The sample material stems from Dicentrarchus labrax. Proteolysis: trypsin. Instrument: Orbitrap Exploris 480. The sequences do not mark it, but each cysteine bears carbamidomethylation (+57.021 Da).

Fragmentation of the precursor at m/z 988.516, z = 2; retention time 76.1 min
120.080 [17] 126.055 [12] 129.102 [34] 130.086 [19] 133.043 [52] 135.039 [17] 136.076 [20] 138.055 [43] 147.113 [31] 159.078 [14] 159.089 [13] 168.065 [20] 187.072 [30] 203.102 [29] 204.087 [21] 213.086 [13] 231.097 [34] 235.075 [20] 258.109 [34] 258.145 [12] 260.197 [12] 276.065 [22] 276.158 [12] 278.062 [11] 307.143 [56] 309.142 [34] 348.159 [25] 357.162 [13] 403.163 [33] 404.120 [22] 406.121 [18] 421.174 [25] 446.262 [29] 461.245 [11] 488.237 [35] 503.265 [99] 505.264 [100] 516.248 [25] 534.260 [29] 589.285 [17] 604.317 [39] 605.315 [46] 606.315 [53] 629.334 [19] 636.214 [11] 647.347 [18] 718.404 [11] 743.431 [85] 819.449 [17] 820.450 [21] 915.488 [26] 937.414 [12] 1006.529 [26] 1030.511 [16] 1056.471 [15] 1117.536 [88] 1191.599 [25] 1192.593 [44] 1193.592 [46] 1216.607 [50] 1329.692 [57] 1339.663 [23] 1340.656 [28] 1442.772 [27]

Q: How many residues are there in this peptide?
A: A total of 19 residues.

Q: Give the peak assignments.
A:
129.102  y1-H2O
130.086  y1-NH3
147.113  y1
258.145  int. TVG
260.197  y2
348.159  int. SM(ox)I
403.163  b4-H2O
421.174  b4
446.262  y4
461.245  int. SM(ox)II
516.248  b5-H2O
534.260  b5
629.334  b6-H2O
647.347  b6
743.431  y7
915.488  y9
1030.511  y10
1117.536  y11
1216.607  y12
1329.692  y13
1442.772  y14

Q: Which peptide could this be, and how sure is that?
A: SVSM(ox)IILVSDGDPTVGEIK (99%)

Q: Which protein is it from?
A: Inter-alpha-trypsin inhibitor heavy chain 2 (itih2, A0A8C4NZU9), residues 419 to 437.

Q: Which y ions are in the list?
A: y1, y2, y4, y7, y9, y10, y11, y12, y13 and y14.

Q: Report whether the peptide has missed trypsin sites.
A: None were missed.